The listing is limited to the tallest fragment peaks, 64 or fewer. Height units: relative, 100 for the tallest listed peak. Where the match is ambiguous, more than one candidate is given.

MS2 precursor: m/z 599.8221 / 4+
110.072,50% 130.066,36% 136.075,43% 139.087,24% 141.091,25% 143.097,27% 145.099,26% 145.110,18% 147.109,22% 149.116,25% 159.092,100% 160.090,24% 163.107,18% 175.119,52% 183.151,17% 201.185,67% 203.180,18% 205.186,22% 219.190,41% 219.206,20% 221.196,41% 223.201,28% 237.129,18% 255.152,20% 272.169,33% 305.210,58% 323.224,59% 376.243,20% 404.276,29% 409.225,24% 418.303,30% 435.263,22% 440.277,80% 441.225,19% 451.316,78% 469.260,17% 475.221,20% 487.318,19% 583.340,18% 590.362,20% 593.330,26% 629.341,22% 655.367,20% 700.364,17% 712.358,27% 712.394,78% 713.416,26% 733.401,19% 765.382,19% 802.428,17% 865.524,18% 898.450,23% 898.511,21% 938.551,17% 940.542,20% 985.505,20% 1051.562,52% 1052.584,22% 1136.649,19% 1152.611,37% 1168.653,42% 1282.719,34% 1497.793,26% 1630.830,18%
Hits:
  (itraq8)-VPRPDALDNESWGFVHPR (90%)
Error: +10.6 ppm
Taxon: Felis catus
Precursor neutral mass: 2395.259 Da
Order not shown by the fragments: P2-D5, L7-D8, S11-W12, F14-V15
Ion assignments: 175.119 is y1, 272.169 is y2, 409.225 is y3, 655.367 is y5, 712.394 is y6, 985.505 is y8, 404.276 is b1, 435.263 is b5++, 940.542 is b6, 1168.653 is b8, 1282.719 is b9, 441.225 is y7-NH3++, 110.072 is Imm-H, 159.092 is Imm-W, 305.210 is whole tag

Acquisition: This sample is of Felis catus origin. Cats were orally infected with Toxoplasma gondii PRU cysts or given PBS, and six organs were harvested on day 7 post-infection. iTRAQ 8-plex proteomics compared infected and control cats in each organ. Sample details: time: 7 days post-infection. Enzymatic digestion was performed using trypsin. Tandem mass spectra were obtained on TripleTOF 5600.